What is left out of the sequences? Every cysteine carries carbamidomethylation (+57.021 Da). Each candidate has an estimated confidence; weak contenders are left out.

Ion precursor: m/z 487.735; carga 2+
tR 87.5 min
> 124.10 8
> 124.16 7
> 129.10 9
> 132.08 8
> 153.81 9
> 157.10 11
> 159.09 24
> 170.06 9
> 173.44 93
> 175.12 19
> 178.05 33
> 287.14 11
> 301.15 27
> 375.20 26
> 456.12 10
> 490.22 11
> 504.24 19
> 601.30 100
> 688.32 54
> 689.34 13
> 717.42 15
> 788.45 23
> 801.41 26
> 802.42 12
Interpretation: [+42.0106]-MLSPEAER
Certainty: 99%
Alternatives: none close
PTMs: acetylation on the N-terminus
Elemental formula: C40H67N11O15S
Calculated monoisotopic mass: 973.4539 Da
Backbone bonds with an ion: 6 of 7
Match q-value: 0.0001
Species: Mus musculus
Order not fixed by the main ion series: A6-E7
Explained peaks:
175.12 y1
375.20 y3
504.24 y4
601.30 y5
301.15 y5++
688.32 y6
801.41 y7
287.14 b2

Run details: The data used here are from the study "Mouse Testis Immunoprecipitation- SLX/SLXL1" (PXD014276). Organism: Mus musculus. Recorded for this sample: material: testis lysate; treatment: SLX/SLXL1 antibody immunoprecipitation. Digestion of the proteins employed trypsin. How were the ions fragmented? By HCD.